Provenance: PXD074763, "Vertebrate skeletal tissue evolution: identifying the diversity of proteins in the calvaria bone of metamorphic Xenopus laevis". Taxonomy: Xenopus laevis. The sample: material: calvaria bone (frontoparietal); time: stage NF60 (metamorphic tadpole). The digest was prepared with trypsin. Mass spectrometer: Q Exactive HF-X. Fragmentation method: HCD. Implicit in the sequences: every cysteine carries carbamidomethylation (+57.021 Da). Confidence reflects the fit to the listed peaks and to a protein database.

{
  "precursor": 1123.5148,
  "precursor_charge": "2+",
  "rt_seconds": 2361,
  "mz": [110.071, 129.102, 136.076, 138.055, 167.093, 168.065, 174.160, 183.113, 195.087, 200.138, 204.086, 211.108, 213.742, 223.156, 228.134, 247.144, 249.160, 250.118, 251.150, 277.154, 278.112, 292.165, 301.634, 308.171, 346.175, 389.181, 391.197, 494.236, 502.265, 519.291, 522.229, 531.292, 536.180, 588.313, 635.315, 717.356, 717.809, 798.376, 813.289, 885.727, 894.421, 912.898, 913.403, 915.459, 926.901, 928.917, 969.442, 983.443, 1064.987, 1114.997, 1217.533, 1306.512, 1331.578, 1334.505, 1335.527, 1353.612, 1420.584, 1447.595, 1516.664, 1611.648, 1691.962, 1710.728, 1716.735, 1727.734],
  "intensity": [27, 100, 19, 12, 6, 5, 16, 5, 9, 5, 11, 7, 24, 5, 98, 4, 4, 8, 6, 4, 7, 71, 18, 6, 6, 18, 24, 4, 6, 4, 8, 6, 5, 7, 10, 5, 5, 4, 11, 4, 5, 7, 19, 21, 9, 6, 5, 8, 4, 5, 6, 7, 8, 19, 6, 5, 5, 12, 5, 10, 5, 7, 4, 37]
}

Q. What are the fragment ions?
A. 110.071: immonium H, 136.076: immonium Y, 200.138: a2, 211.108: b2-NH3, 228.134: b2, 308.171: int. GHL, 391.197: b3, 502.265: b4-NH3, 519.291: b4, 522.229: int. PTEGH, 531.292: y4, 536.180: int. PDYC, 588.313: y5, 635.315: int. PTEGHL, 717.356: y6, 813.289: int. PDYCYN, 915.459: y8, 926.901: b15²⁺, 983.443: b16²⁺, 1114.997: p-NH3²⁺, 1217.533: b9, 1331.578: b10, 1727.734: y14

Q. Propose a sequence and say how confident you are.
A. INYKPDYCYNPTEGHLYV [99%]

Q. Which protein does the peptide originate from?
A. Pentraxin family member (LOC108699321, A0A1L8FBB8), residues 224 to 241.

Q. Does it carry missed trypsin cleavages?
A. No.